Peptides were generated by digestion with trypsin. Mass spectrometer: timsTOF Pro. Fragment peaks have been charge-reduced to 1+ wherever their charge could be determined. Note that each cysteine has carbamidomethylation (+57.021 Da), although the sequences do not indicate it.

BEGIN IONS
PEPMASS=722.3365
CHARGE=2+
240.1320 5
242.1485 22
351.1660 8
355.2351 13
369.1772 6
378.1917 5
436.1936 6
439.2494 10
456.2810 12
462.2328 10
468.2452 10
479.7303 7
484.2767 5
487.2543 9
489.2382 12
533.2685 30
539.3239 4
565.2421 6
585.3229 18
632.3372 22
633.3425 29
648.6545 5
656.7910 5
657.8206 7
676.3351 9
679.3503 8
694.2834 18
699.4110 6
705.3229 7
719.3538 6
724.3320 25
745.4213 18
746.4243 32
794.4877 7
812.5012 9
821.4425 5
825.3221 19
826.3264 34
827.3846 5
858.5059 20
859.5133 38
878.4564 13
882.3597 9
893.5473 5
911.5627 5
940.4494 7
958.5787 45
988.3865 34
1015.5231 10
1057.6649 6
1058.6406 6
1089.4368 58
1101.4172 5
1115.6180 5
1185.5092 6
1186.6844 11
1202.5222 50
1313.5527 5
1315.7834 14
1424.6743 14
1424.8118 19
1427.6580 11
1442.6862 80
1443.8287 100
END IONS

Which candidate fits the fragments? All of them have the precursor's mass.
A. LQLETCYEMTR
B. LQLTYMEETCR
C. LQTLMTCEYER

The peptide is LQLTYMEETCR (B). b and y ions matched to peaks: 6 for A, 10 for B and 4 for C.

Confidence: 0.99
Labelled peaks:
mz,ion
1089.4368,y8
1202.5222,y9
988.3865,y7
242.1485,b2
825.3221,y6
694.2834,y5
355.2351,b3
456.2810,b4
439.2494,b4-NH3
436.1936,y3
565.2421,y4
1185.5092,y9-NH3
1313.5527,y10-NH3
656.7910,y10-H2O^2